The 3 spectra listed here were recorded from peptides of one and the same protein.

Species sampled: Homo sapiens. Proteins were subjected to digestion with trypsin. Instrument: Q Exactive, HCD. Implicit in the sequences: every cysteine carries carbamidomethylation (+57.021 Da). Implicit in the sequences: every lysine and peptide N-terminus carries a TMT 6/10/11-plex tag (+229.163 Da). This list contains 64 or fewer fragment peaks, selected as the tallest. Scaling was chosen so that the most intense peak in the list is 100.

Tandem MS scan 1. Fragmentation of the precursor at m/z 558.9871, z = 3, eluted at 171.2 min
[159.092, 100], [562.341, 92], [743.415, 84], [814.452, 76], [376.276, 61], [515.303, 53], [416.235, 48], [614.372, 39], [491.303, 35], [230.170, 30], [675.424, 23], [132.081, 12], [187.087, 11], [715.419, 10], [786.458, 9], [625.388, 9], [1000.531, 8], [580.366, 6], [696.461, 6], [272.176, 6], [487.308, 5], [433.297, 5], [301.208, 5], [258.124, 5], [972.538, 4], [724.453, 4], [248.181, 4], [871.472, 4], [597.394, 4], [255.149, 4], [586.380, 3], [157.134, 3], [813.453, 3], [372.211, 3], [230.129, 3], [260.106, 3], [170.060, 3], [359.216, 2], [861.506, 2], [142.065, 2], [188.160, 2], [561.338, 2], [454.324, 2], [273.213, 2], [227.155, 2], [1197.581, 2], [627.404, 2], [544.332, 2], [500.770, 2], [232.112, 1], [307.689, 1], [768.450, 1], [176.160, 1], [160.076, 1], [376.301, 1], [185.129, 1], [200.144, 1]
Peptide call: ADVVEAWIADK
Estimated confidence: confident
Assignments: 157.134 -> int(IA-CO); 159.092 -> immonium W; 185.129 -> int(IA); 230.129 -> int(AW-CO); 230.170 -> cleaved tag; 258.124 -> int(AW); 273.213 -> a1; 301.208 -> b1; 376.276 -> y1; 416.235 -> b2; 487.308 -> a3; 491.303 -> y2; 515.303 -> b3; 544.332 -> y3-H2O; 562.341 -> y3; 586.380 -> a4; 614.372 -> b4; 675.424 -> y4; 715.419 -> a5; 743.415 -> b5; 786.458 -> a6; 814.452 -> b6; 861.506 -> y5; 972.538 -> a7; 1000.531 -> b7

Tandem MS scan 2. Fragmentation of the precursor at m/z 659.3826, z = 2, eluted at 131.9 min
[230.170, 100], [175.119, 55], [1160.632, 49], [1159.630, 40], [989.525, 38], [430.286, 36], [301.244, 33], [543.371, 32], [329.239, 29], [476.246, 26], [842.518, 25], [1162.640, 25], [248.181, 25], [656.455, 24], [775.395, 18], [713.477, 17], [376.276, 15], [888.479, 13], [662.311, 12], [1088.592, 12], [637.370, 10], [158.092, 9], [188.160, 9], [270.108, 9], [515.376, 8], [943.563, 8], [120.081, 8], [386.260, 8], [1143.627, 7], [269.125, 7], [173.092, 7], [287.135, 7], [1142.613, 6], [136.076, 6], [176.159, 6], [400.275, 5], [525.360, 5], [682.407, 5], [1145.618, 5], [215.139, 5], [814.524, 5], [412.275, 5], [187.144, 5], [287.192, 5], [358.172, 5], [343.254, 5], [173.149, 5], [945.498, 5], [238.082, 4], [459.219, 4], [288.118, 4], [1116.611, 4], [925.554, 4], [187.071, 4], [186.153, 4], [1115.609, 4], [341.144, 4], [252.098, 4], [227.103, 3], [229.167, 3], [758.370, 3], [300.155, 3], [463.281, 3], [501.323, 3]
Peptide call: VTILGETAER
Estimated confidence: confident
Assignments: 158.092 -> y1-NH3; 173.092 -> int(TA); 175.119 -> y1; 187.071 -> int(GE); 187.144 -> int(TI-CO); 215.139 -> int(TI); 230.170 -> cleaved tag; 270.108 -> int(GET-H2O); 287.135 -> y2-NH3; 288.118 -> int(GET); 300.155 -> int(LGE); 301.244 -> a1; 329.239 -> b1; 358.172 -> y3-NH3; 412.275 -> b2-H2O; 430.286 -> b2; 459.219 -> y4-NH3; 476.246 -> y4; 515.376 -> a3; 525.360 -> b3-H2O; 543.371 -> b3; 656.455 -> b4; 662.311 -> y6; 713.477 -> b5; 758.370 -> y7-NH3; 775.395 -> y7; 814.524 -> a6; 842.518 -> b6; 888.479 -> y8; 925.554 -> b7-H2O; 943.563 -> b7; 989.525 -> y9

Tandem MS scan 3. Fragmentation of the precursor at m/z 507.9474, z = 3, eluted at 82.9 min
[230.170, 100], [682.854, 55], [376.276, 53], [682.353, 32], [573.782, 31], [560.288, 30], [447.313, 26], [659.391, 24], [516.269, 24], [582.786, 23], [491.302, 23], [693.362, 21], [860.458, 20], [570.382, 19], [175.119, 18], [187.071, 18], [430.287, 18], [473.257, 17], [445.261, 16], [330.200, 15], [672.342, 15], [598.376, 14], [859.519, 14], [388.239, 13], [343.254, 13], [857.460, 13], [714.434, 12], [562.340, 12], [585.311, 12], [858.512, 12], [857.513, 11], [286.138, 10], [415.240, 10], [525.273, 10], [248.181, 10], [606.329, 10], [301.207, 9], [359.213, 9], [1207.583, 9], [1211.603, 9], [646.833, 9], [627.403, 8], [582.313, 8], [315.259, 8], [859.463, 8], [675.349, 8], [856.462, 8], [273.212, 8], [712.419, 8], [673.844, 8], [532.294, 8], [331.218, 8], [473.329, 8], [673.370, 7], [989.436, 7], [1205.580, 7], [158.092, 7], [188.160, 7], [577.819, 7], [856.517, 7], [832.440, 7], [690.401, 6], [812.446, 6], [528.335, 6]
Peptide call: ENSLRSDDK
Estimated confidence: confident
Assignments: 230.170 -> cleaved tag; 331.218 -> a1; 359.213 -> b1; 376.276 -> y1; 415.240 -> b5++; 445.261 -> a2; 473.257 -> b2; 491.302 -> y2; 516.269 -> b7++; 532.294 -> a3; 560.288 -> b3; 573.782 -> b8++; 582.313 -> y8++; 606.329 -> y3; 673.370 -> b4; 675.349 -> y4-H2O; 693.362 -> y4; 812.446 -> b5-NH3; 832.440 -> y5-NH3

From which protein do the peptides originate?
Spectrin alpha chain, erythrocytic 1 (SPTA1, P02549).